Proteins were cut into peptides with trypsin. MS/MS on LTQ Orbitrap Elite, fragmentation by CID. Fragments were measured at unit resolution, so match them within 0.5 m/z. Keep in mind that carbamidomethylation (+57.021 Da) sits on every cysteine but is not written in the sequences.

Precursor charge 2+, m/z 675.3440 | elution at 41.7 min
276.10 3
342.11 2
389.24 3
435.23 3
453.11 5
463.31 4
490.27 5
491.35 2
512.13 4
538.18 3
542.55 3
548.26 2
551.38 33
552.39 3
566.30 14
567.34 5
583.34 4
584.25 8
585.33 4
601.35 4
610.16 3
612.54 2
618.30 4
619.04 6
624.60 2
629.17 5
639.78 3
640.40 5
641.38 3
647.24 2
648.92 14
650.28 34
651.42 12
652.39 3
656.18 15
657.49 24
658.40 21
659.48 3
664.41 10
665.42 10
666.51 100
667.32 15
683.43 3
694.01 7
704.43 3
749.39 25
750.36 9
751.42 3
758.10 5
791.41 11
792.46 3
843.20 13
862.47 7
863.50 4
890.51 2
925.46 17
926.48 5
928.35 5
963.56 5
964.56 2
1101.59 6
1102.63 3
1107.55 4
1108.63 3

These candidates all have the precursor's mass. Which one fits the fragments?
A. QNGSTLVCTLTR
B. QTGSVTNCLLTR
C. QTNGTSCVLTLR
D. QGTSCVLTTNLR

Answer: A, QNGSTLVCTLTR. Looking at matched b and y ions, we get 9 for A, 2 for B, 3 for C and 0 for D.

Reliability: 99%
Peaks accounted for:
666.51  prec-H2O++
650.28  y5
749.39  y6
843.20  b8-NH3
651.42  y5 iso1
750.36  y6 iso1
584.25  b6-NH3
862.47  y7
490.27  y4
963.56  y8
1107.55  y10
863.50  y7 iso1
601.35  b6
585.33  b6-NH3 iso1
583.34  b6-H2O
1108.63  y10 iso1
389.24  y3
276.10  y2
683.43  b7-NH3
491.35  y4 iso1
964.56  y8 iso1